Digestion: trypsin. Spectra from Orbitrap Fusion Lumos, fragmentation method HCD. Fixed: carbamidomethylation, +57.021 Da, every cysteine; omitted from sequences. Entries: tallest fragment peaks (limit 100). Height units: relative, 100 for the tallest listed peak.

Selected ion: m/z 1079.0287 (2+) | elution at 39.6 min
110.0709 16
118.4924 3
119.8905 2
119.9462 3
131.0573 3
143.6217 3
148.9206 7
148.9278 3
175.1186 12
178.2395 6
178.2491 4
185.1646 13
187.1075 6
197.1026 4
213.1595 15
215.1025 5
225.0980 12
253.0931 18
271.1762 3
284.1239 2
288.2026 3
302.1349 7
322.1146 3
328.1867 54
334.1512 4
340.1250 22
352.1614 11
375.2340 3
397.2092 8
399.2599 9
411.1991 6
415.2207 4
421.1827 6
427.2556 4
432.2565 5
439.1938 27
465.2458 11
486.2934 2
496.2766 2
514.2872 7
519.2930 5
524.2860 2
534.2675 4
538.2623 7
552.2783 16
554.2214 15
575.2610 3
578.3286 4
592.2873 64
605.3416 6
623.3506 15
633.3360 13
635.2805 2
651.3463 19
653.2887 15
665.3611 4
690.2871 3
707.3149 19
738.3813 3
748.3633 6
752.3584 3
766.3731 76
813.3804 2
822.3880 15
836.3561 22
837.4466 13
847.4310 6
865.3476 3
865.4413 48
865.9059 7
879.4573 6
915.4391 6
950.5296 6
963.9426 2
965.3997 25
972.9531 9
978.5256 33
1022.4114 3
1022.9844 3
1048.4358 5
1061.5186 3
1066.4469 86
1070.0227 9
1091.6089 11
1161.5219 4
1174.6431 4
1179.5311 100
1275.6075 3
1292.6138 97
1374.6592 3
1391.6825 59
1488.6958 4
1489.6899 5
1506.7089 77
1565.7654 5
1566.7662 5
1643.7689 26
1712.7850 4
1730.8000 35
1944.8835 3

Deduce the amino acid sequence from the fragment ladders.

The neutral mass is 2156.043 Da for the 2+ precursor at m/z 1079.0287.

y ions: C-terminus first, starting mass water plus a proton (19.018):
y1 175.1186: +156.1008 = R
y2 288.2026: +113.0840 = L/I
y3 375.2340: +87.0314 = S
y4 432.2565: +57.0225 = G
y5 592.2873: +160.0308 = C(+57.02)
y6 707.3149: +115.0276 = D
y7 836.3561: +129.0412 = E
y8 965.3997: +129.0436 = E
y9 1066.4469: +101.0472 = T
y10 1179.5311: +113.0842 = L/I
y11 1292.6138: +113.0827 = L/I
y12 1391.6825: +99.0687 = V
y13 1506.7089: +115.0264 = D
y14 1643.7689: +137.0600 = H
y15 1730.8000: +87.0311 = S
y17 1944.8835: +214.0835 = a gap consistent with D + V
Interval from the last y ion to the full peptide (MH+): 212.17 = a gap consistent with L/I + V

Beginning at a proton (1.007), read the b ions from the N-terminus:
b2 213.1595: +212.1522 = a gap consistent with L/I + V
b3 328.1867: +115.0272 = D
b4 427.2556: +99.0689 = V
b5 514.2872: +87.0316 = S
b6 651.3463: +137.0591 = H
b7 766.3731: +115.0268 = D
b8 865.4413: +99.0682 = V
b9 978.5256: +113.0843 = L/I
b10 1091.6089: +113.0833 = L/I
b ion 1565.7654: +474.1565 = a stretch of undetermined residues

From these steps alone: [212.1522 Da]DVSHDVLLTEEDCGSLR. L is written for L/I.

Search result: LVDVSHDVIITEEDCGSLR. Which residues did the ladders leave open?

Gap 212.1522 -> LV (212.152)
Calculated mass 2156.042 Da; observed 2156.043 Da.

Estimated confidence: almost certain
Peak assignments: imm(H) = 110.0709 | y1 = 175.1186 | a2 = 185.1646 | VS internal = 187.1075 | SH-CO internal = 197.1026 | b2 = 213.1595 | VD internal = 215.1025 | SH internal = 225.0980 | HD internal = 253.0931 | y2-NH3 = 271.1762 | DVS-H2O internal = 284.1239 | y2 = 288.2026 | DVS internal = 302.1349 | SHD-H2O internal = 322.1146 | b3 = 328.1867 | SHD internal = 340.1250 | HDV internal = 352.1614 | y3 = 375.2340 | a4 = 399.2599 | b4 = 427.2556 | y4 = 432.2565 | DVSH internal = 439.1938 | HDVI internal = 465.2458 | a5 = 486.2934 | b5-H2O = 496.2766 | b5 = 514.2872 | y5-NH3 = 575.2610 | y5 = 592.2873 | a6 = 623.3506 | b6-H2O = 633.3360 | b6 = 651.3463 | y6-NH3 = 690.2871 | y6 = 707.3149 | a7 = 738.3813 | b7-H2O = 748.3633 | b7 = 766.3731 | y14-H2O 2+ = 813.3804 | y14 2+ = 822.3880 | y7 = 836.3561 | a8 = 837.4466 | b8-H2O = 847.4310 | b8 = 865.4413 | y15 2+ = 865.9059 | y16 2+ = 915.4391 | a9 = 950.5296 | y17-H2O 2+ = 963.9426 | y8 = 965.3997 | y17 2+ = 972.9531 | b9 = 978.5256 | y9-H2O = 1048.4358 | y9 = 1066.4469 | precursor-H2O 2+ = 1070.0227 | b10 = 1091.6089 | y10-H2O = 1161.5219 | b11-H2O = 1174.6431 | y10 = 1179.5311 | y11 = 1292.6138 | y12-NH3 = 1374.6592 | y12 = 1391.6825 | y13-H2O = 1488.6958 | y13-NH3 = 1489.6899 | y13 = 1506.7089 | b14 = 1565.7654 | b14 iso1 = 1566.7662 | y14 = 1643.7689 | y15-H2O = 1712.7850 | y15 = 1730.8000 | y17 = 1944.8835